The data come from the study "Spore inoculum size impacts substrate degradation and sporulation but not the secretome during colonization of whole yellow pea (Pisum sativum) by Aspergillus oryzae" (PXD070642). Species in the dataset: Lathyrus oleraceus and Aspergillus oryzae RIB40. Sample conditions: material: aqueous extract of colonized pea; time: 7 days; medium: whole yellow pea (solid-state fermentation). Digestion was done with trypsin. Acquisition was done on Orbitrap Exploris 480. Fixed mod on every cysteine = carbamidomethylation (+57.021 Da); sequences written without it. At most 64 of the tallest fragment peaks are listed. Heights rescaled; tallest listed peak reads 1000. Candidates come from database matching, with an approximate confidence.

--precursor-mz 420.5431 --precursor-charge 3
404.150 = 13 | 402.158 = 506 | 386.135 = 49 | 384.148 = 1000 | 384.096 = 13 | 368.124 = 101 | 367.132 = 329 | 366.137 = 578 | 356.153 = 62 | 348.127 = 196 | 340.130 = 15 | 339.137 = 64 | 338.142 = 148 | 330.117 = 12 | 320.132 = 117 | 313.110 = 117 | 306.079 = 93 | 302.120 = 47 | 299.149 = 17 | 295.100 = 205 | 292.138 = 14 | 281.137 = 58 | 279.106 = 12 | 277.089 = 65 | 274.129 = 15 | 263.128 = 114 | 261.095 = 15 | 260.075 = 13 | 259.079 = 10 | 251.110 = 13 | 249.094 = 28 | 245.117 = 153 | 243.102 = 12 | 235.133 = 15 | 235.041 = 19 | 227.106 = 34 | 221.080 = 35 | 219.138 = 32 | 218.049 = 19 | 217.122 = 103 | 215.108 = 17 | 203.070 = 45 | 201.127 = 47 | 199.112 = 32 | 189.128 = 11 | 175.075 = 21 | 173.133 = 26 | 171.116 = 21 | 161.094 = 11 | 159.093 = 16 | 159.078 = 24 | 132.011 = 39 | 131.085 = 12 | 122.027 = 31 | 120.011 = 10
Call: TSAGPHFNPFGK - uncertain
Explained peaks:
404.150 = 13 <?> | 402.158 = 506 <?> | 386.135 = 49 <?> | 384.148 = 1000 <?> | 384.096 = 13 <?> | 368.124 = 101 <?> | 367.132 = 329 <?> | 366.137 = 578 <?> | 356.153 = 62 <?> | 348.127 = 196 <?> | 340.130 = 15 <?> | 339.137 = 64 <?> | 338.142 = 148 <?> | 330.117 = 12 <?> | 320.132 = 117 <?> | 313.110 = 117 <?> | 306.079 = 93 <?> | 302.120 = 47 <?> | 299.149 = 17 <?> | 295.100 = 205 <?> | 292.138 = 14 <?> | 281.137 = 58 <?> | 279.106 = 12 <?> | 277.089 = 65 <?> | 274.129 = 15 <?> | 263.128 = 114 <?> | 261.095 = 15 <?> | 260.075 = 13 <?> | 259.079 = 10 <?> | 251.110 = 13 <?> | 249.094 = 28 <?> | 245.117 = 153 <?> | 243.102 = 12 <?> | 235.133 = 15 <?> | 235.041 = 19 <?> | 227.106 = 34 <?> | 221.080 = 35 <?> | 219.138 = 32 <?> | 218.049 = 19 <?> | 217.122 = 103 <?> | 215.108 = 17 <?> | 203.070 = 45 <?> | 201.127 = 47 <?> | 199.112 = 32 <?> | 189.128 = 11 <?> | 175.075 = 21 <?> | 173.133 = 26 <?> | 171.116 = 21 <?> | 161.094 = 11 <a2> | 159.093 = 16 <?> | 159.078 = 24 <?> | 132.011 = 39 <?> | 131.085 = 12 <?> | 122.027 = 31 <?> | 120.011 = 10 <?>